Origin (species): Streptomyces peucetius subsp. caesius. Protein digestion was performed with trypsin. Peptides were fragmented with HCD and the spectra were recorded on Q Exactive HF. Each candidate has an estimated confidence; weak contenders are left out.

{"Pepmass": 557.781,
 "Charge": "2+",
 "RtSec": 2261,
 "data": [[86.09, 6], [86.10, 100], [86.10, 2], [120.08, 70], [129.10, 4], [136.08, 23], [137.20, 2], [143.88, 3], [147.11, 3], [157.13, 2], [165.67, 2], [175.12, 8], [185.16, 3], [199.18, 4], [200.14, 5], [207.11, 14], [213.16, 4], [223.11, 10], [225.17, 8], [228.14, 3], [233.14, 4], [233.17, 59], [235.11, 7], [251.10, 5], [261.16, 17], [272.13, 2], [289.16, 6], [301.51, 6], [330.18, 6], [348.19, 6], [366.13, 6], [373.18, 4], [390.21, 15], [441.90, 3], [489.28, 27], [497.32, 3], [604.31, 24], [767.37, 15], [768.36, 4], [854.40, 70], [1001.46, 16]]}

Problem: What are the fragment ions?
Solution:
immonium L/I: 86.10
immonium F: 120.08
immonium Y: 136.08
y1: 175.12
internal FS-CO: 207.11
internal SY-CO: 223.11
a2: 233.17
internal FS: 235.11
internal SY: 251.10
b2: 261.16
y3-NH3: 272.13
y3: 289.16
b3-H2O: 330.18
b3: 348.19
internal SYD: 366.13
y4-NH3: 373.18
y4: 390.21
y5: 489.28
y6: 604.31
y7: 767.37
y8: 854.40
y9: 1001.46

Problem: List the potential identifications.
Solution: IFSYDVTGGR
Estimated confidence: 99%
Competing matches: none found

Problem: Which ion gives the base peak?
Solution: m/z 86.10: immonium L/I, the immonium ion of leucine or isoleucine.

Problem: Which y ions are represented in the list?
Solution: y1, y3, y4, y5, y6, y7, y8 and y9.

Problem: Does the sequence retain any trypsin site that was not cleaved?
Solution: Missed cleavages: none.